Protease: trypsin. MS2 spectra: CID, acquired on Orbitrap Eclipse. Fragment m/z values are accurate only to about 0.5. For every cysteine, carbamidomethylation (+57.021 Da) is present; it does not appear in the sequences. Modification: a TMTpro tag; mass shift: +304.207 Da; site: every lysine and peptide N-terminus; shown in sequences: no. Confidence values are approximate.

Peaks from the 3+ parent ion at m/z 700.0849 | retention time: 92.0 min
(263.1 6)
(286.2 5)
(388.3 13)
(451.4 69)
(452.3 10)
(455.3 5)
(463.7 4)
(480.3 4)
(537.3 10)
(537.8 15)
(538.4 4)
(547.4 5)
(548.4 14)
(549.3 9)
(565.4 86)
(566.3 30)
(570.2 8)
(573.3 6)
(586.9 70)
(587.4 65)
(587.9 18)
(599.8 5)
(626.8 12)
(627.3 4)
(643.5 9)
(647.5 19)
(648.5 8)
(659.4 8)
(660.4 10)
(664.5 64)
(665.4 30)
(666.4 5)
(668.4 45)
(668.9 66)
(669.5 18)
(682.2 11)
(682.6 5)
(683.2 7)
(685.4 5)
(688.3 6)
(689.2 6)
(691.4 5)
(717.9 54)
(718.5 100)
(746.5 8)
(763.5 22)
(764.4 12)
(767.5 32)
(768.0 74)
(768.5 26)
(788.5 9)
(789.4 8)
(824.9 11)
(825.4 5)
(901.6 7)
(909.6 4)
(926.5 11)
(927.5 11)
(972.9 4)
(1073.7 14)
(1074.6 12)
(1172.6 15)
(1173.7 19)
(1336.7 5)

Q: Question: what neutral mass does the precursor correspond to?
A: 2097.233 Da, from (m/z − 1.00728) × 3.

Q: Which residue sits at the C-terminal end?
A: That is lysine (K).

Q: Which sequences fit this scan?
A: AGILEIGDVYVVNK
Confidence in the match: very strong, 99%
Runners-up: none in contention

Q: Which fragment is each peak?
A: 451.4 (y1); 565.4 (y2); 664.5 (y3); 763.5 (y4); 926.5 (y5); 463.7 (y5²⁺); 599.8 (y8²⁺); 659.4 (b4); 788.5 (b5); 901.6 (b6); 480.3 (b7²⁺); 1073.7 (b8); 537.3 (b8²⁺); 1172.6 (b9); 586.9 (b9²⁺); 668.4 (b10²⁺); 717.9 (b11²⁺); 767.5 (b12²⁺); 547.4 (y2-H2O); 548.4 (y2-NH3); 746.5 (y4-NH3); 909.6 (y5-NH3); 452.3 (y1 13C); 566.3 (y2 13C); 665.4 (y3 13C); 764.4 (y4 13C); 1074.6 (b8 13C)

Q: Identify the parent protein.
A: Putative periplasmic protein kinase ArgK and related GTPases of G3E family (KY5_5518, A0A291QG88), residues 181 to 194 (not unique: other genes encoding it, 1).

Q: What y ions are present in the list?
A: y1, y2, y3, y4, y5 and y8.